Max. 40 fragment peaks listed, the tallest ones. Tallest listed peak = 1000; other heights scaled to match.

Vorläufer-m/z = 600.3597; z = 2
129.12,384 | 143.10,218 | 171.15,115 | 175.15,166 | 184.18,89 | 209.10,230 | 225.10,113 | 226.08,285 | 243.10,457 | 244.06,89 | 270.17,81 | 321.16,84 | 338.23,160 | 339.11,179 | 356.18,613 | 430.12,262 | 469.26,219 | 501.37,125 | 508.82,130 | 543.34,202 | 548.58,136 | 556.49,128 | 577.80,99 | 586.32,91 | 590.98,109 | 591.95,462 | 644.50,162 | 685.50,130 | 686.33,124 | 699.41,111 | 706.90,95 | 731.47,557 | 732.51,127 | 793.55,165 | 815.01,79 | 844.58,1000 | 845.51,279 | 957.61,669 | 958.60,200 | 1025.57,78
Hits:
1) NKIISTIPTGR (99%)
Modified residues: none
Formula: C52H94N16O16
Calculated mass: 1198.7034 Da
Precursor mass error: +1.2 ppm
Backbone bonds with an ion: 7 of 10
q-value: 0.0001
Precursor neutral mass: 1198.705 Da
Annotation: {"y1": 175.15, "y4": 430.12, "y5": 543.34, "y6": 644.50, "y7": 731.47, "y8": 844.58, "y9": 957.61, "b2": 243.10, "b3": 356.18, "b4": 469.26, "b5": 556.49, "b10": 1025.57, "b2-H2O": 225.10, "b2-NH3": 226.08, "b3-H2O": 338.23, "b3-NH3": 339.11, "y7 isotope": 732.51, "y8 isotope": 845.51, "y9 isotope": 958.60}

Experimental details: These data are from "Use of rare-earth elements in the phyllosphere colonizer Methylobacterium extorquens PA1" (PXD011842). organism=Methylorubrum extorquens PA1. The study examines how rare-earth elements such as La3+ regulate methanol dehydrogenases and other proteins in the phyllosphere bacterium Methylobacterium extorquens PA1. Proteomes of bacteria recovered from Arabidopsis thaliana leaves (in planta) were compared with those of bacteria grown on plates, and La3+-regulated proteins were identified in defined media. Digestion protease: trypsin. The spectra come from Orbitrap Fusion, and fragmentation was by HCD. Low-resolution MS/MS; allow 0.5 m/z on fragment masses.